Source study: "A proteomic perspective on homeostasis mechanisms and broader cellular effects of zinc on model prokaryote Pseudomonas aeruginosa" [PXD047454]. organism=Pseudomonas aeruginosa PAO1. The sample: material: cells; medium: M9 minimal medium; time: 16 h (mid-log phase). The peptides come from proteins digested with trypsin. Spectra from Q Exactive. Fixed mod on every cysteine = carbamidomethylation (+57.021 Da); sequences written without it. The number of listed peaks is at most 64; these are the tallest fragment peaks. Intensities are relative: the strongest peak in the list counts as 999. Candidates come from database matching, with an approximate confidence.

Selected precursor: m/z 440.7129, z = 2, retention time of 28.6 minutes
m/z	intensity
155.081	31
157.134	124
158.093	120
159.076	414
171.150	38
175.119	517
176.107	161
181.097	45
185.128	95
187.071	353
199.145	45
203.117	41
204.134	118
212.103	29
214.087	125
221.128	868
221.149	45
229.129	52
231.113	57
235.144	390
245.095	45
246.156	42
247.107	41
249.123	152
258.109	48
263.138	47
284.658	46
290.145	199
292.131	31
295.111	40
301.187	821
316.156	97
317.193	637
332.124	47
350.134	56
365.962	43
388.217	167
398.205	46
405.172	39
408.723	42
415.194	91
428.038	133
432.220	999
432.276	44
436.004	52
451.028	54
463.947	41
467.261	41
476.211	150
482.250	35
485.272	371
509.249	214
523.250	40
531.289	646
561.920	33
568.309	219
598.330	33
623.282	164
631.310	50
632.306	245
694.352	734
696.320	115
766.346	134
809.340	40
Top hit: GEYVDAAR
Confidence: confident, 99%
PTMs: none; Chemical formula: C37H57N11O14; Precursor mass error: +3.0 ppm; Bond coverage: 6 of 7; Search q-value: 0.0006; From protein: NADH-quinone oxidoreductase subunit F (nuoF, Q9I0J7)
Ions assigned:
155.081	31	?
157.134	124	?
158.093	120	y(1)-NH3
159.076	414	a(2)
171.150	38	?
175.119	517	y(1)
176.107	161	?
181.097	45	?
185.128	95	?
187.071	353	b(2)
199.145	45	?
203.117	41	?
204.134	118	?
212.103	29	?
214.087	125	?
221.128	868	?
221.149	45	?
229.129	52	y(2)-NH3
231.113	57	?
235.144	390	internal YV-CO
245.095	45	?
246.156	42	y(2)
247.107	41	?
249.123	152	?
258.109	48	?
263.138	47	internal YV
284.658	46	?
290.145	199	?
292.131	31	?
295.111	40	?
301.187	821	?
316.156	97	?
317.193	637	y(3)
332.124	47	b(3)-H2O
350.134	56	b(3)
365.962	43	?
388.217	167	?
398.205	46	?
405.172	39	?
408.723	42	?
415.194	91	y(4)-NH3
428.038	133	?
432.220	999	y(4)
432.276	44	?
436.004	52	?
451.028	54	?
463.947	41	?
467.261	41	?
476.211	150	?
482.250	35	?
485.272	371	?
509.249	214	?
523.250	40	?
531.289	646	y(5)
561.920	33	?
568.309	219	?
598.330	33	?
623.282	164	?
631.310	50	?
632.306	245	?
694.352	734	y(6)
696.320	115	?
766.346	134	?
809.340	40	?
Looks chimeric with: AGEFADDR (2+), giving 258.109 b(3) | 290.145 y(2) | 405.172 y(3) | 476.211 b(5) | 623.282 y(5) | 809.340 y(7)